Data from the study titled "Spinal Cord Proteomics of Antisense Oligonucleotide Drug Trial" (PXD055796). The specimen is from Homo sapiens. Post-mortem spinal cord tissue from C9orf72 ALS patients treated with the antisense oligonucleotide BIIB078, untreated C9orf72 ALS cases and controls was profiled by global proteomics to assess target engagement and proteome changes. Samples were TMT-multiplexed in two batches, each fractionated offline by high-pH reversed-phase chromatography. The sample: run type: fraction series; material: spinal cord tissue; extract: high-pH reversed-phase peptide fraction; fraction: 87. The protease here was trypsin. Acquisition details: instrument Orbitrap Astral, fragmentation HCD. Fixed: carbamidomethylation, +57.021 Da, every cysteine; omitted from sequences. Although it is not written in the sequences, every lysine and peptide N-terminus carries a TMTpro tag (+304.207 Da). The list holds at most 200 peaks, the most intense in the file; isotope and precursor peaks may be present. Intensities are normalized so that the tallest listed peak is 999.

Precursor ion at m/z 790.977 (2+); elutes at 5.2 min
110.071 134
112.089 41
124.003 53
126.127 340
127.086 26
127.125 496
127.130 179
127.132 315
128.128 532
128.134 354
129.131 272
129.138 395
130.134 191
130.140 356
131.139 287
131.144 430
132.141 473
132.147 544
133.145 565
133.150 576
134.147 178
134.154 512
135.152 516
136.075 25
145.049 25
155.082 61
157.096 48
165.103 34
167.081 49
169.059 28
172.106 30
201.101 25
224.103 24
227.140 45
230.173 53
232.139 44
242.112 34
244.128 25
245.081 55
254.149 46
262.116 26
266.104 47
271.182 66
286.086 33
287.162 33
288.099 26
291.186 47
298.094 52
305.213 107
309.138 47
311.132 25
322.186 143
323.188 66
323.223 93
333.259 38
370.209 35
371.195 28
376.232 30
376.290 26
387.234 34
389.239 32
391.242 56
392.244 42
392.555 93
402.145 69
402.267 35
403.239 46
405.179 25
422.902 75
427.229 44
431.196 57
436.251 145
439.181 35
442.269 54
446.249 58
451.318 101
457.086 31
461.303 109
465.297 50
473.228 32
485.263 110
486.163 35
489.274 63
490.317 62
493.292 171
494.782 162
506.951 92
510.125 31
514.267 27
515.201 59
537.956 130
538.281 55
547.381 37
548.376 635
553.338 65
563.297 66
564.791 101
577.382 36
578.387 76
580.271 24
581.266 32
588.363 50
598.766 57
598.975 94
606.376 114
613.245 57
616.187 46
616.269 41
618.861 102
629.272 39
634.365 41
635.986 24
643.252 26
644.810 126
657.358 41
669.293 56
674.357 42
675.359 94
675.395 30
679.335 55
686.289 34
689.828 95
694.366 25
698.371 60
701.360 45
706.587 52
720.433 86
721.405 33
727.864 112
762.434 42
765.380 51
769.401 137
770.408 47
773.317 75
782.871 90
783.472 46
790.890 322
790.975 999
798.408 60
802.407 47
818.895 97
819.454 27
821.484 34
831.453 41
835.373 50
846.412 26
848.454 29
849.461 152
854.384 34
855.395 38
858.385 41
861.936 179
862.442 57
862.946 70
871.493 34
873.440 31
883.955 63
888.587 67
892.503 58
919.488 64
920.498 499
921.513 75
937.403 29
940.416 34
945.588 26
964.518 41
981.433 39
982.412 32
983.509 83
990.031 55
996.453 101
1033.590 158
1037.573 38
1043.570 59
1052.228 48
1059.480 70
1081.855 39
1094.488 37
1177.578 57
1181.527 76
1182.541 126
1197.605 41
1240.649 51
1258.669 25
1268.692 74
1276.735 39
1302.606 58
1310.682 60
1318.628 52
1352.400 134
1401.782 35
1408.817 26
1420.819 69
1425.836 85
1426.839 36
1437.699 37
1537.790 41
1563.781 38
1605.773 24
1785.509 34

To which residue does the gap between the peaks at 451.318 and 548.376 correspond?
A gap of 97.058 fits proline (P), residue mass 97.053.

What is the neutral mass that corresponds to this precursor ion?
1579.939 Da; that is (m/z − 1.00728) times 2.

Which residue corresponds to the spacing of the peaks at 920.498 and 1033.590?
The residue matching the gap of 113.092 is leucine or isoleucine (L/I), residue mass 113.084.

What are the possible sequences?
STINEALPK
Confidence in the match: 0.99

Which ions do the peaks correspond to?
126.127 → reporter
127.125 → reporter
127.130 → reporter
127.132 → reporter
128.128 → reporter
128.134 → reporter
129.131 → reporter
129.138 → reporter
130.134 → reporter
130.140 → reporter
131.139 → reporter
131.144 → reporter
132.141 → reporter
132.147 → reporter
133.145 → reporter
133.150 → reporter
134.147 → reporter
134.154 → reporter
135.152 → reporter
305.213 → cleaved tag
451.318 → y1
465.297 → a2
493.292 → b2
548.376 → y2
578.387 → a3
588.363 → b3-H2O
606.376 → b3
790.975 → parent^2
831.453 → b5-H2O
849.461 → b5
892.503 → a6
920.498 → b6
1033.590 → b7